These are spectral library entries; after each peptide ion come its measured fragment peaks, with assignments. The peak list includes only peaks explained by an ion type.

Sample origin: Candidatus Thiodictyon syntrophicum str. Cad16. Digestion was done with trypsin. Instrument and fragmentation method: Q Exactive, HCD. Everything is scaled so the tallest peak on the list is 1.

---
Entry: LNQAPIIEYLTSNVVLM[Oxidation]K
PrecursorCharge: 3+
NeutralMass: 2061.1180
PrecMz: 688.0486
MZ: [129.10,130.09,136.08,183.15,211.11,211.14,243.11,294.15,343.23,356.19,378.20,402.20,407.23,427.23,453.27,506.30,637.37,655.41,719.41,742.45,806.45,843.49,879.49,907.49,1020.58]
relInt: [0.12,0.11,1.00,0.17,0.14,0.18,0.12,0.51,0.13,0.22,0.13,0.13,0.55,0.41,0.19,0.43,0.40,0.11,0.21,0.24,0.43,0.49,0.56,0.85,0.16]
annotation: ["y(1)-H2O","y(1)-NH3","imm. Y","internal PI-CO","b(2)-NH3","internal PI","internal NQ","y(2)","y(3)-CH4SO","b(3)","internal YLT","internal TSNV","y(3)","b(4)","internal PIIE","y(4)","b(6)","y(6)-CH4SO","y(6)","y(7)-CH4SO","y(7)","y(8)-CH4SO","b(8)","y(8)","y(9)"]
Probability correct: 99%

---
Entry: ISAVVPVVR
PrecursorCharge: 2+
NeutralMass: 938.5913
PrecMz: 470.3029
MZ: [171.11,173.13,175.12,183.11,201.12,254.15,453.28,569.37,668.45,739.48,826.51]
relInt: [0.07,0.17,0.16,0.42,0.37,0.18,0.12,0.44,0.54,0.78,1.00]
annotation: ["internal AV","a(2)","y(1)","b(2)-H2O","b(2)","b(3)-H2O","y(4)-NH3","y(5)","y(6)","y(7)","y(8)"]
Probability correct: 99%

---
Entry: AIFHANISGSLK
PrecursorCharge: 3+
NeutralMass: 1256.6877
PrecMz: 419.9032
MZ: [120.08,129.10,130.09,147.11,157.13,185.13,260.20,356.17,404.25,463.76,491.28,537.29,654.34,789.45]
relInt: [0.17,0.26,0.11,0.43,1.00,0.15,0.17,0.16,0.20,0.68,0.55,0.18,0.18,0.94]
annotation: ["imm. F","y(1)-H2O","y(1)-NH3","y(1)","a(2)","b(2)","y(2)","internal FHA","y(4)","y(9)²⁺","y(5)","y(10)²⁺","b(6)","y(8)"]
Probability correct: 99%

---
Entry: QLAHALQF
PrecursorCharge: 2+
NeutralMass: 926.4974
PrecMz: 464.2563
MZ: [120.08,166.09,181.11,209.10,216.62,252.14,276.13,277.12,280.14,294.14,295.18,313.19,372.71,393.22,432.24,433.22,450.24,493.29,503.27,504.25,521.28,616.35,617.34,634.37]
relInt: [0.98,0.66,0.12,0.23,0.18,0.41,0.39,0.50,0.17,0.12,0.18,0.13,0.18,0.16,0.34,0.62,0.14,0.16,0.61,1.00,0.37,0.23,0.50,0.34]
annotation: ["imm. F","y(1)","internal AH-CO","internal AH","b(4)-H2O²⁺","b(5)-H2O²⁺","y(2)-H2O","y(2)-NH3","internal AHA","y(2)","b(3)-H2O","b(3)","b(7)-H2O²⁺","internal LAHA","b(4)-H2O","b(4)-NH3","b(4)","a(5)","b(5)-H2O","b(5)-NH3","b(5)","b(6)-H2O","b(6)-NH3","b(6)"]
Probability correct: 99%

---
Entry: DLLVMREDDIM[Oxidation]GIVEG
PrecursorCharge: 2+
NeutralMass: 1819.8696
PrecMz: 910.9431
MZ: [187.07,201.12,205.06,205.08,229.12,270.18,304.15,318.15,342.20,441.27,544.26,600.80,674.32,693.82,702.83,728.41,972.48,1069.49,1087.51,1200.59,1283.63,1347.63,1404.65,1453.73,1489.74,1517.74,1616.81]
relInt: [0.44,0.51,0.17,0.10,1.00,0.11,0.23,0.18,0.40,0.08,0.07,0.06,0.39,0.07,0.50,0.06,0.17,0.07,0.68,0.63,0.07,0.50,0.79,0.08,0.21,0.41,0.07]
annotation: ["y(2)-H2O","a(2)","internal M[Oxidation]G","y(2)","b(2)","internal GIV","y(3)","internal IM[Oxidation]G","b(3)","b(4)","b(9)²⁺","b(10)²⁺","b(11)²⁺","b(12)-H2O²⁺","b(12)²⁺","b(6)","b(8)","b(9)-H2O","b(9)","b(10)","b(11)-CH4SO","b(11)","b(12)","b(13)-CH4SO","a(13)","b(13)","b(14)"]
Probability correct: 99%

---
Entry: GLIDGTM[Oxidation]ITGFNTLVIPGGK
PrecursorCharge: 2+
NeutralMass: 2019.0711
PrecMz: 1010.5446
MZ: [129.10,143.12,147.11,171.11,204.13,212.10,261.16,340.20,358.21,428.25,471.29,570.36,686.32,900.45,1102.62,1203.67,1316.76,1432.71]
relInt: [0.02,0.02,0.01,0.02,0.04,0.02,0.10,0.05,1.00,0.02,0.22,0.05,0.01,0.02,0.08,0.08,0.02,0.02]
annotation: ["y(1)-H2O","a(2)","y(1)","b(2)","y(2)","internal PGG","y(3)","y(4)-H2O","y(4)","internal NTLV","y(5)","y(6)","b(7)-H2O","b(9)-H2O","y(11)","y(12)","y(13)","b(14)-H2O"]
Probability correct: 99%